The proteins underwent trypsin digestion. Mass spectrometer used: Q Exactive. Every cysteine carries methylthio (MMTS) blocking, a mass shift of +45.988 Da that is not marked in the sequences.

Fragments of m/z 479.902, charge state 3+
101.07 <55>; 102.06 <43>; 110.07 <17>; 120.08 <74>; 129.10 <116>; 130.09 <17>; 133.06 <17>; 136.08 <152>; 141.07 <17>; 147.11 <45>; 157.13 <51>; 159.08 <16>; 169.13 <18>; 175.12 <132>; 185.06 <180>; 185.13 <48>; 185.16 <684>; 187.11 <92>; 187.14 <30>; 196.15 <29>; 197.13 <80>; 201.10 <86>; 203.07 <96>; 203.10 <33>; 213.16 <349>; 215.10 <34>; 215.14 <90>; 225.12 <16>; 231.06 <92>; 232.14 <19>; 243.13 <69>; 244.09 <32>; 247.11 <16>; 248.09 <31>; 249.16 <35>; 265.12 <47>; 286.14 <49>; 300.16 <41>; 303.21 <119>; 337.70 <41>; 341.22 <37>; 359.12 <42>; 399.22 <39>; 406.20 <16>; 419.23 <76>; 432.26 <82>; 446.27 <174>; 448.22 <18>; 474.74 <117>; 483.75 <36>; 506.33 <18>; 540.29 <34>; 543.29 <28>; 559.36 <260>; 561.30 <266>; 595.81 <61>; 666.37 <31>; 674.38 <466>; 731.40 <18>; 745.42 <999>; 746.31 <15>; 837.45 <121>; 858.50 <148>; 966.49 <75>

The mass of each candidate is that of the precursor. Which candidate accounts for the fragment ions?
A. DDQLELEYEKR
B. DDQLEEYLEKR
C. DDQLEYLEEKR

C, i.e. DDQLEYLEEKR.

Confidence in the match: 0.99
Ion assignments: immonium Q 101.07 | immonium E 102.06 | immonium Y 136.08 | y1 175.12 | a2 203.07 | b2 231.06 | y2 303.21 | y5(2+) 337.70 | b3 359.12 | int(LEY) 406.20 | y6(2+) 419.23 | y3 432.26 | y7-H2O(2+) 474.74 | y7(2+) 483.75 | y8(2+) 540.29 | y4-H2O 543.29 | y4 561.30 | y9-NH3(2+) 595.81 | y5 674.38 | y6 837.45 | y7 966.49